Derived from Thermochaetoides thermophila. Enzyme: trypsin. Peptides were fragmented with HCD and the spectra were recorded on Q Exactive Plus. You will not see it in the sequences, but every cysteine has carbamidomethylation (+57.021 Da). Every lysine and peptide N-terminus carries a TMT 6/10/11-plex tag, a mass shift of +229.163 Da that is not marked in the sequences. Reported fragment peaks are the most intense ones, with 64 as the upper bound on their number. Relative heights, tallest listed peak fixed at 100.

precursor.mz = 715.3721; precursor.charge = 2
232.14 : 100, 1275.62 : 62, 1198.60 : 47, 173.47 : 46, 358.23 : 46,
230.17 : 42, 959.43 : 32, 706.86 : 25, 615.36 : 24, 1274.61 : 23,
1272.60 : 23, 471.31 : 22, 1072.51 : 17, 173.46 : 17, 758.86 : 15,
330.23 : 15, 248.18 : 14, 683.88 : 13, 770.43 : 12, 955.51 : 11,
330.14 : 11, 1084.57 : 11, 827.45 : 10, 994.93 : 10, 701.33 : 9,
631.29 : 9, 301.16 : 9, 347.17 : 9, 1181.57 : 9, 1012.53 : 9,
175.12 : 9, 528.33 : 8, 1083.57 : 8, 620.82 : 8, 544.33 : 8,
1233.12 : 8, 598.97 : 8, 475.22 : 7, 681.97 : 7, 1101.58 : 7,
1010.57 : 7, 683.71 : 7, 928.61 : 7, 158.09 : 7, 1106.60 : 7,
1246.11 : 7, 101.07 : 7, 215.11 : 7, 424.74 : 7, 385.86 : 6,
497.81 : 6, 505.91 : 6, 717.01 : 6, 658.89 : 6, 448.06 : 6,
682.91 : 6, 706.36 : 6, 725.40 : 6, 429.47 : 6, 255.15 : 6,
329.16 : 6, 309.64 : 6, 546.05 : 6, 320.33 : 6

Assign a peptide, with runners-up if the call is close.
QIGGGQGQGAN(deam)GR (confidence 99%)

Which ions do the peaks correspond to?
  101.07 imm. Q
  158.09 y1-NH3+
  175.12 y1+
  215.11 y2-NH3+
  230.17 intact tag
  232.14 y2+
  329.16 y3-H2O+
  330.14 y3-NH3+
  330.23 a1+
  347.17 y3+
  358.23 b1+
  471.31 b2+
  475.22 y5+
  528.33 b3+
  706.36 precursor-H2O++
  706.86 precursor-NH3++
  770.43 b6+
  827.45 b7+
  955.51 b8+
  959.43 y11+
  1012.53 b9+
  1072.51 y12+
  1083.57 b10+
  1084.57 b10+ isotope
  1181.57 b11-NH3+
  1198.60 b11+

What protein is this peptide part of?
non-specific serine/threonine protein kinase (CTHT_0053150, G0SDV7, Chaetomium thermophilum), residues 362 to 374.

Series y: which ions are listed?
y1, y2, y3, y5, y11 and y12.

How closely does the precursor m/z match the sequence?
The calculated m/z is 715.3709, so the error is +1.7 ppm.

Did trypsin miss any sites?
Zero missed sites.